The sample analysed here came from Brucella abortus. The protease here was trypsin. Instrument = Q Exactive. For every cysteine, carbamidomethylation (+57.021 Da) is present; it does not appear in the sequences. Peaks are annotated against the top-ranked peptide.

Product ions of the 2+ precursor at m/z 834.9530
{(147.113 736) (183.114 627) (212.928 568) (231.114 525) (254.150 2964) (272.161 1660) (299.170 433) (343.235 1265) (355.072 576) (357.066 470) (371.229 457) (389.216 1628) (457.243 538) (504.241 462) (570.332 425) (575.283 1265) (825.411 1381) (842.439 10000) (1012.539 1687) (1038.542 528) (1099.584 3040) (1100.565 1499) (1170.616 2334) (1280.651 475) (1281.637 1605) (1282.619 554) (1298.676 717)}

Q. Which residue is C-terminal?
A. Lysine (K)

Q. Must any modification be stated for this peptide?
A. No, there is none to report.

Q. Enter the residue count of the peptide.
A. The peptide is 17 residues long.

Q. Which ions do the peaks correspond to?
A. y1 +K 147.113, y3 +NQ 389.216, y4 +D 504.241, y5 +A 575.283, y8 +PGL 842.439, y10 +GL 1012.539, y11 +S 1099.584, y12 +A 1170.616, y13 +Q 1298.676, b3 +ISA 272.161, b4 +V 371.229, b6 +QA 570.332, y8-NH3 825.411, y13-H2O 1280.651, y13-NH3 1281.637, b2-H2O 183.114, b3-H2O 254.150, a4 343.235, int. AVQ 299.170

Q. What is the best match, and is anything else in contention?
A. ISAVQASGLPGLADNQK [firm, 99%]